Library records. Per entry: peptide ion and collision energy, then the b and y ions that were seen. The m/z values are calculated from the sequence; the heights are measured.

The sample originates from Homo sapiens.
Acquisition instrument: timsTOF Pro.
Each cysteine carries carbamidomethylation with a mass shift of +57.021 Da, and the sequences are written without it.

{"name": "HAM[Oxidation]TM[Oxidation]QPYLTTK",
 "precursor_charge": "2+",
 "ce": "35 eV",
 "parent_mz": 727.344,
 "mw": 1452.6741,
 "mzs": [248.160,349.208,356.139,457.186,462.292,625.356,722.408,732.280,850.467,992.396,997.502,1098.550,1105.480,1206.528,1307.576,1316.622],
 "intensities": [540,999,470,505,823,129,658,799,411,341,270,435,611,118,435,270],
 "annotation": ["y2+","y3+","b3+","b4+","y4+","y5+","y6+","b6+","y7+","b8+","y8+","y9+","b9+","b10+","b11+","y11+"]}

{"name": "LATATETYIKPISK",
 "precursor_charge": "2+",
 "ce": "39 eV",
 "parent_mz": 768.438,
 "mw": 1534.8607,
 "mzs": [234.145,286.176,357.213,444.282,458.261,572.377,587.304,685.461,848.524,851.415,949.572,1078.614,1179.662,1351.747],
 "intensities": [618,662,236,303,629,505,539,999,864,483,662,292,517,123],
 "annotation": ["y2+","b3+","b4+","y4+","b5+","y5+","b6+","y6+","y7+","b8+","y8+","y9+","y10+","y12+"]}

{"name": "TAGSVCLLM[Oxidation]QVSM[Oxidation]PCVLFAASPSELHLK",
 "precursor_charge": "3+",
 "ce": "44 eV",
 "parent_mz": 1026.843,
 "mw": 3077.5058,
 "mzs": [317.146,397.256,526.790,656.867,689.329,786.416,802.413,823.467,834.943,910.499,949.448,981.536,1001.510,1052.573,1077.507,1176.575,1199.642,1667.726],
 "intensities": [424,367,467,367,158,187,999,187,331,165,72,345,417,316,165,165,201,352],
 "annotation": ["b4+","y3+","y10++","y12++","b7+","y14++","b8+","y7+","y15++","y8+","b9+","y9+","y18++","y10+","b10+","b11+","y11+","b15+"]}

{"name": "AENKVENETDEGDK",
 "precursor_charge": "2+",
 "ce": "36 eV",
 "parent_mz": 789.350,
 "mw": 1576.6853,
 "mzs": [319.161,443.225,448.204,542.293,563.231,664.278,671.336,793.321,907.364,1036.406,1135.475,1259.539],
 "intensities": [999,474,340,876,505,669,360,288,124,103,299,227],
 "annotation": ["y3+","b4+","y4+","b5+","y5+","y6+","b6+","y7+","y8+","y9+","y10+","b11+"]}

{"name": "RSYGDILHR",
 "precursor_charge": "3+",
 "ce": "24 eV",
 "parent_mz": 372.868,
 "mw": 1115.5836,
 "mzs": [244.140,312.178,407.204,425.262,464.225,538.346,579.252,653.373,692.336,710.394],
 "intensities": [127,172,154,623,289,60,999,56,44,179],
 "annotation": ["b2+","y2+","b3+","y3+","b4+","y4+","b5+","y5+","b6+","y6+"]}

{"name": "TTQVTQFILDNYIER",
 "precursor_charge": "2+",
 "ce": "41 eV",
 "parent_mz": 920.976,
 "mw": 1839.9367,
 "mzs": [304.162,331.161,417.246,430.230,531.277,580.309,659.336,694.352,806.404,809.379,919.488,922.463,1032.572,1035.547,1147.599,1182.615,1310.674,1411.722,1510.790],
 "intensities": [486,871,917,733,550,843,742,806,541,816,394,999,358,92,449,871,449,348,110],
 "annotation": ["y2+","b3+","y3+","b4+","b5+","y4+","b6+","y5+","b7+","y6+","b8+","y7+","b9+","y8+","b10+","y9+","y10+","y11+","y12+"]}

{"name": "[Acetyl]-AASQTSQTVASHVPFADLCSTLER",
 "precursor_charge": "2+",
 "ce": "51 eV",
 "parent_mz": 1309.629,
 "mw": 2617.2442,
 "mzs": [272.124,501.230,518.293,765.356,817.369,878.440,987.474,1211.565,1308.625,1310.634,1407.686],
 "intensities": [212,75,72,130,34,92,185,154,99,999,150],
 "annotation": ["b3+","b5+","y4+","y6+","b8+","y7+","b10+","b12+","y11+","b13+","b14+"]}

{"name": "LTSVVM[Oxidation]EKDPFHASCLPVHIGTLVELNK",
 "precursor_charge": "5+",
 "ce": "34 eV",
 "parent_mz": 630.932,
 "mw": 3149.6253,
 "mzs": [215.139,261.156,374.240,503.282,562.327,602.351,660.388,700.848,715.435,776.386,816.483,840.461,859.897,873.504,875.980,986.588,1014.500,1066.570,1123.647,1188.131],
 "intensities": [518,749,999,694,962,333,611,749,555,314,537,638,240,379,231,990,740,287,204,92],
 "annotation": ["b2+","y2+","y3+","y4+","y10++","y5+","y12++","b12++","y6+","b7+","y7+","y15++","b15++","y8+","y16++","y9+","b18++","y19++","y10+","y21++"]}

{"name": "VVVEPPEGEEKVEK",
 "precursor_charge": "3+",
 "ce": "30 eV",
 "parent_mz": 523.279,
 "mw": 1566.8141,
 "mzs": [298.213,375.224,503.319,522.764,524.308,571.290,632.361,635.812,711.362,761.404,818.425,947.468,1044.521,1141.573],
 "intensities": [227,454,325,582,398,999,282,208,239,294,472,129,441,215],
 "annotation": ["b3+","y3+","y4+","y9++","b5+","y10++","y5+","y11++","b13++","y6+","y7+","y8+","y9+","y10+"]}

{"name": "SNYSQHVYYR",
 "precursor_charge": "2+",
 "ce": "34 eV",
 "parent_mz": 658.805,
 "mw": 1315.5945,
 "mzs": [338.182,365.146,452.178,501.246,580.236,600.314,717.295,737.373,816.363,865.432,952.464,979.427,1115.527,1142.490],
 "intensities": [217,245,646,476,693,870,795,999,170,170,591,197,88,285],
 "annotation": ["y2+","b3+","b4+","y3+","b5+","y4+","b6+","y5+","b7+","y6+","y7+","b8+","y8+","b9+"]}

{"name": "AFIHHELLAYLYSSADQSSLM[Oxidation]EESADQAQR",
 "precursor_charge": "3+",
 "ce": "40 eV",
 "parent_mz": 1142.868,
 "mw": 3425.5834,
 "mzs": [303.178,374.215,502.273,516.785,617.300,688.337,736.390,775.369,848.441,904.412,961.525,978.416,980.484,1024.000,1033.454,1059.948,1180.490,1195.626,1197.575,1198.021,1262.097,1370.134,1380.606,1405.653],
 "intensities": [470,450,460,999,390,460,789,280,519,260,210,739,380,579,749,480,470,230,639,619,509,290,460,529],
 "annotation": ["y2+","y3+","y4+","b9++","y5+","y6+","b12++","y7+","b7+","y8+","b8+","y18++","b17++","b18++","y9+","y19++","y10+","b10+","b21++","y21++","b22++","b24++","y12+","b25++"]}

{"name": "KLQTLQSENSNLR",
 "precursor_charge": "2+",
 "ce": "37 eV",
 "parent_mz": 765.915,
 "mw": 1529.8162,
 "mzs": [370.245,471.293,489.278,584.377,603.321,712.435,732.363,799.467,819.396,928.510,947.454,1042.553,1060.538,1129.585,1161.586,1289.644,1356.712],
 "intensities": [851,123,999,679,728,506,296,604,962,271,728,456,407,271,629,555,740],
 "annotation": ["b3+","b4+","y4+","b5+","y5+","b6+","y6+","b7+","y7+","b8+","y8+","b9+","y9+","b10+","y10+","y11+","b12+"]}

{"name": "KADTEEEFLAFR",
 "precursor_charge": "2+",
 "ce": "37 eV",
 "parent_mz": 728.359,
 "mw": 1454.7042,
 "mzs": [315.166,322.187,393.224,416.214,506.309,545.257,653.377,674.299,782.420,803.342,911.462,950.410,1040.505,1063.494,1134.531,1141.552,1256.579,1281.600,1327.616],
 "intensities": [462,437,517,542,666,785,452,273,517,253,999,204,557,323,373,412,542,298,428],
 "annotation": ["b3+","y2+","y3+","b4+","y4+","b5+","y5+","b6+","y6+","b7+","y7+","b8+","y8+","b9+","b10+","y9+","y10+","b11+","y11+"]}

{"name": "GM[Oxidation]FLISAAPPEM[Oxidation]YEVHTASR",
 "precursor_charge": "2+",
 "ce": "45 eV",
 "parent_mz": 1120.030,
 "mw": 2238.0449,
 "mzs": [465.217,578.301,665.333,736.370,807.407,1432.653,1503.690],
 "intensities": [999,894,999,841,771,824,193],
 "annotation": ["b4+","b5+","b6+","b7+","b8+","y12+","y13+"]}